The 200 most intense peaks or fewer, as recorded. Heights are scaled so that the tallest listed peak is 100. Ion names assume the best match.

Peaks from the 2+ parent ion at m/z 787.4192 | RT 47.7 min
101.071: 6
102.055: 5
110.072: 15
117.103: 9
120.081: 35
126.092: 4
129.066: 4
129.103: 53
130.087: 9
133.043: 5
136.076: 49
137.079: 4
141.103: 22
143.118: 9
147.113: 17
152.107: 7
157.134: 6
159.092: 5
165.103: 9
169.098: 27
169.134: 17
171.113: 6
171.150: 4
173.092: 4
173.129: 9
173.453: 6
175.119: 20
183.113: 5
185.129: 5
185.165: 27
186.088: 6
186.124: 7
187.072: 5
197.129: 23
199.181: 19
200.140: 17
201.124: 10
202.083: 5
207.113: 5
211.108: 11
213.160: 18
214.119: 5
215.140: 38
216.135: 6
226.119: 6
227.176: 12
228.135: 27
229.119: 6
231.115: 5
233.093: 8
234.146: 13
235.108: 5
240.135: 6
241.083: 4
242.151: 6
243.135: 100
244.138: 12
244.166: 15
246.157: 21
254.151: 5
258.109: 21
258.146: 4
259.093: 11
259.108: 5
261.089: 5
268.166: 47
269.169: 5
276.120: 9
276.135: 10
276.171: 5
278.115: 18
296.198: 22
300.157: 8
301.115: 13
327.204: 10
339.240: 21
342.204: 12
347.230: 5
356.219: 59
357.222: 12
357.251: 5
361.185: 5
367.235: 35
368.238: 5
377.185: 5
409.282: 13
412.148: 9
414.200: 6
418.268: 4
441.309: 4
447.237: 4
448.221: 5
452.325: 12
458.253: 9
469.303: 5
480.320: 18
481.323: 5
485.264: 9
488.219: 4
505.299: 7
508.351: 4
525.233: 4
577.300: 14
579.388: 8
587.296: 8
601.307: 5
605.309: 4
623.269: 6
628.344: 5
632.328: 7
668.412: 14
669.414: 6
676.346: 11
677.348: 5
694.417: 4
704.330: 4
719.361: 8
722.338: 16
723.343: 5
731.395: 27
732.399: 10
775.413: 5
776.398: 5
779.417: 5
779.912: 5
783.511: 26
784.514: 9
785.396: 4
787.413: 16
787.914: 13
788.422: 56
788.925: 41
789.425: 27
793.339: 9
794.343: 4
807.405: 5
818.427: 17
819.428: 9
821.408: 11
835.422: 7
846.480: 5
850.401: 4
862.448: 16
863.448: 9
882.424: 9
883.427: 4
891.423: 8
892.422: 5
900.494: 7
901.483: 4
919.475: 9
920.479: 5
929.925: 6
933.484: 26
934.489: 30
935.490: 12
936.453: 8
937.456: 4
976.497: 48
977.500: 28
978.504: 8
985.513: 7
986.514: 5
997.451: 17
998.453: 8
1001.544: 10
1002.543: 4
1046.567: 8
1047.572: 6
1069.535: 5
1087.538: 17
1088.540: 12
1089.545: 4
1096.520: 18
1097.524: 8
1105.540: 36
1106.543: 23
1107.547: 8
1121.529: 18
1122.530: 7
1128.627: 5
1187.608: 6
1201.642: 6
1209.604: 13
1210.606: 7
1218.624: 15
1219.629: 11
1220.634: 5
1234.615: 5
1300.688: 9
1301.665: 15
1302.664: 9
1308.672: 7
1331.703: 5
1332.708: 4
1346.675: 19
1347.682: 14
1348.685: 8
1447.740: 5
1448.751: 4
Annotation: 243.14 is b2, 356.22 is b3, 129.10 is y1-H2O, 976.50 is y10, 215.14 is a2, 1105.54 is y11, 977.50 is y10 isotope, 731.40 is y7, 1106.54 is y11 isotope, 1087.54 is y11-H2O, 147.11 is y1, 818.43 is y8, 1218.62 is y12, 1209.60 is b12-H2O, 234.15 is y2, 357.22 is b3 isotope, 1088.54 is y11-H2O isotope, 244.14 is b2 isotope, 1219.63 is y12 isotope, 732.40 is y7 isotope, 919.48 is y9, 485.26 is int(ELLE), 130.09 is y1-NH3, 819.43 is y8 isotope, 1107.55 is y11 2nd isotope, 978.50 is y10 2nd isotope, 300.16 is int(LEG), 1210.61 is b12-H2O isotope, 505.30 is y5, 216.14 is y2-H2O, 102.06 is imm(E), 1220.63 is y12 2nd isotope, 920.48 is y9 isotope, 1069.54 is b10, 1331.70 is y13, 347.23 is y3, 601.31 is y12-NH3^2+, 469.30 is b4, 418.27 is y4, 1089.55 is y11-H2O 2nd isotope, 1332.71 is y13 isotope, 441.31 is a4
Putative IDs: {"IELLEGTSPESAISK": "almost certain"}
Mods: none
Elemental formula: C68H116N16O26
Monoisotopic mass: 1572.8247 Da
Matched intensity: 29%
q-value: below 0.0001
Neutral mass: 1572.824 Da
Order taken from the database: I1-E2, P9-E10

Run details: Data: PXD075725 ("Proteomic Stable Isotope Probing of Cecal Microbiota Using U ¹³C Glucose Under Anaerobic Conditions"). Conditions of this sample: organism: mouse cecal microbiota; treatment: 100% U-13C glucose labelling; medium: deoxygenated M9 medium with 0.3 g/L sodium thioglycolate; setting: anaerobic incubation. Peptides were generated by digestion with trypsin. Spectra from Orbitrap Fusion Lumos, fragmentation method HCD.